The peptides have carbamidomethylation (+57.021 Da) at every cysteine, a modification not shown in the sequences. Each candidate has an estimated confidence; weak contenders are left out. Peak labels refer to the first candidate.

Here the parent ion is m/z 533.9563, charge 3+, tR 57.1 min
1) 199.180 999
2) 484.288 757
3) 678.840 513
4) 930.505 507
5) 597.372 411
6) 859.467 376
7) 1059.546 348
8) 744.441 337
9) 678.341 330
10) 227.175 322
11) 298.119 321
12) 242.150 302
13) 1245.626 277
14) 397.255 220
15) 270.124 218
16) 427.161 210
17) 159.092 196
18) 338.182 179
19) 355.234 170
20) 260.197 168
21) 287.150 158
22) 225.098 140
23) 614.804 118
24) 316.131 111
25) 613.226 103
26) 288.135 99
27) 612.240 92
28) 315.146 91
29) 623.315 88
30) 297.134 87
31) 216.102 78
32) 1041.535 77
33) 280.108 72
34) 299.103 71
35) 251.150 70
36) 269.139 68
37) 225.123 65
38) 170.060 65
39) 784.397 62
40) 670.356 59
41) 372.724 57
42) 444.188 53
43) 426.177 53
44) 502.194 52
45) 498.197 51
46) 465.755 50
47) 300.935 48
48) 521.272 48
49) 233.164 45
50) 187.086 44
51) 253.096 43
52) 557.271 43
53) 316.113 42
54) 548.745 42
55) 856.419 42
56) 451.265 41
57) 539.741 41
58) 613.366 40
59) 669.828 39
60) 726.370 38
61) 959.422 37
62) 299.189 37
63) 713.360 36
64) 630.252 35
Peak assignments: 260.197 -> y2, 397.255 -> y3, 484.288 -> y4, 597.372 -> y5, 299.189 -> y5++, 744.441 -> y6, 372.724 -> y6++, 859.467 -> y7, 930.505 -> y8, 465.755 -> y8++, 1059.546 -> y9, 1245.626 -> y10, 623.315 -> y10++, 227.175 -> b2, 355.234 -> b3, 670.356 -> b5, 856.419 -> b7, 1041.535 -> y9-H2O, 521.272 -> y9-H2O++, 614.804 -> y10-NH3++, 678.341 -> y11-H2O++, 199.180 -> a2, 225.098 -> int. SH, 242.150 -> int. LQ, 251.150 -> int. HL, 287.150 -> int. QW-CO, 288.135 -> int. WE-CO, 298.119 -> int. WE-H2O, 315.146 -> int. QW, 316.113 -> int. EAD, 316.131 -> int. WE, 338.182 -> int. ISH, 426.177 -> int. QWE-H2O, 444.188 -> int. QWE, 451.265 -> int. ISHL, 502.194 -> int. WEAD, 557.271 -> int. LQWE, 159.092 -> immonium W, 678.840 -> y11-H2O++ isotope
Best hit: ILQWEADFISHLK 0.99
Theoretical neutral mass: 1598.8457 Da | Precursor mass error: +0.9 ppm | Share of listed intensity explained: 83% | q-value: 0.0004 | Precursor neutral mass: 1598.847 Da | Stretches of unproven order: L12-K13

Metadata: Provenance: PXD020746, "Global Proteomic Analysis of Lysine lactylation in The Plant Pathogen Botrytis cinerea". Sample details: organism: Botrytis cinerea; strain: B05.10; material: mycelium; genotype: wild type; medium: YEPD; extract: anti-lactyllysine enriched tryptic peptides. Proteolysis: trypsin. Run on Q Exactive HF, fragmented with HCD.